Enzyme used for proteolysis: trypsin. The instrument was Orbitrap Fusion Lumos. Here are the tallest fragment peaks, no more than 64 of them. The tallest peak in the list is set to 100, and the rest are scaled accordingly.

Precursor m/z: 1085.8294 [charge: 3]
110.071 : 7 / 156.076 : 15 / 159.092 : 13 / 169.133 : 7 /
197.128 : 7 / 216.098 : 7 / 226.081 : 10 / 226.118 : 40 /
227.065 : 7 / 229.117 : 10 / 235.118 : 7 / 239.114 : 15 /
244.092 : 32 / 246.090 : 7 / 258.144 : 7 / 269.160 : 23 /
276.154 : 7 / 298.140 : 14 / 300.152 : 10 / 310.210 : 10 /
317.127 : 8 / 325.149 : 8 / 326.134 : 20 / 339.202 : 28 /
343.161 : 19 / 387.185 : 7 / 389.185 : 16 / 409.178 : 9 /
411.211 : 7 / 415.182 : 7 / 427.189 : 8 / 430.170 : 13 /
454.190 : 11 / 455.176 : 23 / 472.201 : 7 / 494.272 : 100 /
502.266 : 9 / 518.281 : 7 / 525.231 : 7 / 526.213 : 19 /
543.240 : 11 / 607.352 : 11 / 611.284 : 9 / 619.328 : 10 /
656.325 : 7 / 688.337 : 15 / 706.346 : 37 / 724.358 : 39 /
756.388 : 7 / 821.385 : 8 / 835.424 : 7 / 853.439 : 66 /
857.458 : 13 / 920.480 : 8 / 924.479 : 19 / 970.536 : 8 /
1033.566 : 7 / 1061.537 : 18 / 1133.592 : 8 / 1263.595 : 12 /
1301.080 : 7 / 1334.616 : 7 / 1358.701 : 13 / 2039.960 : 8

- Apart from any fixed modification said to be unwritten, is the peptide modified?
  Yes. Modification(s): carbamidomethylation on C15.

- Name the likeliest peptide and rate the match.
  {"QDVEALWENMAVIDC(+57.02)FASDHAPHTLEEK": "confident, 99%"}

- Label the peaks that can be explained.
  - 276.154: y2
- 518.281: y4
- 619.328: y5
- 756.388: y6
- 853.439: y7
- 924.479: y8
- 1061.537: y9
- 1263.595: y11
- 2039.960: y18
- 244.092: b2
- 343.161: b3
- 472.201: b4
- 543.240: b5
- 656.325: b6
- 258.144: y2-H2O
- 387.185: y3-H2O
- 835.424: y7-H2O
- 226.081: b2-H2O
- 227.065: b2-NH3
- 325.149: b3-H2O
- 326.134: b3-NH3
- 454.190: b4-H2O
- 455.176: b4-NH3
- 525.231: b5-H2O
- 526.213: b5-NH3
- 216.098: a2
- 229.117: int VE
- 235.118: int PH
- 239.114: int HT
- 246.090: int NM
- 317.127: int NMA
- 415.182: int DVEA
- 430.170: int WEN
- 110.071: imm(H)
- 159.092: imm(W)